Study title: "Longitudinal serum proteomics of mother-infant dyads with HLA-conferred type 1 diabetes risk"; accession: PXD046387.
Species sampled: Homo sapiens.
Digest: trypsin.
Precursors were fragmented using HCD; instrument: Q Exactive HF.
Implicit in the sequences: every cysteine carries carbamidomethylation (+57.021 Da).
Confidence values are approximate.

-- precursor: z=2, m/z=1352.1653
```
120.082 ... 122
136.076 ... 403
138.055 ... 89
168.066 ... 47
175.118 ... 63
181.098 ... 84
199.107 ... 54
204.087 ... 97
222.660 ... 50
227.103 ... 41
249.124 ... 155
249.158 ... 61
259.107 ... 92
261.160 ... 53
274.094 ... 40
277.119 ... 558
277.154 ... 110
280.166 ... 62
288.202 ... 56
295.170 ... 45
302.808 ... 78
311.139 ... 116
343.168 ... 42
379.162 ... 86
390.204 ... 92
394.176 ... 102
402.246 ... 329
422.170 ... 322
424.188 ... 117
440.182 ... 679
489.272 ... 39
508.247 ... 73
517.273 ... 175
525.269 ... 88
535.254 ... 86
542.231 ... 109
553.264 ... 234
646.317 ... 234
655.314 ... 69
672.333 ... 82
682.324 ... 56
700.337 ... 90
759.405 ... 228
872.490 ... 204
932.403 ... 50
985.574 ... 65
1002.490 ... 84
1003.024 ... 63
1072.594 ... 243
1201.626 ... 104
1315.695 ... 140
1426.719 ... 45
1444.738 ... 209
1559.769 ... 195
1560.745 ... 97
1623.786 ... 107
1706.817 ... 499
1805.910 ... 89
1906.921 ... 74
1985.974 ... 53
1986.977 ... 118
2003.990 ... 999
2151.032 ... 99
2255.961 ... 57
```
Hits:
1) EFYLFPTVFDENESLLLEDNIR	confident, 99%
Formula: C125H183N27O40; Mass error: +1.7 ppm; Cleavages seen: 20 of 21; From protein: Ceruloplasmin (CP, P00450); Residues: 577-598; Order taken from the database: E1-F2
Peak labels: 2003.990 (y17) | 440.182 (b3) | 277.119 (b2) | 1706.817 (y14) | 136.076 (imm(Y)) | 402.246 (y3) | 422.170 (b3-H2O) | 1072.594 (y9) | 553.264 (b4) | 646.317 (y5) | 759.405 (y6) | 1444.738 (y12) | 872.490 (y7) | 1559.769 (y13) | 517.273 (y4) | 249.124 (a2) | 1315.695 (y11) | 120.082 (imm(F)) | 1986.977 (y17-NH3) | 311.139 (int(FY)) | 277.154 (int(YL)) | 1201.626 (y10) | 2151.032 (y18) | 259.107 (b2-H2O) | 700.337 (b5) | 1805.910 (y15) | 525.269 (a4) | 535.254 (b4-H2O) | 1002.490 (y17++) | 181.098 (int(PT-H2O)) | 1906.921 (y16) | 985.574 (y8) | 175.118 (y1) | 249.158 (int(YL-CO)) | 682.324 (b5-H2O) | 288.202 (y2) | 199.107 (int(PT)) | 1985.974 (y17-H2O) | 261.160 (int(LF)) | 1426.719 (y12-H2O)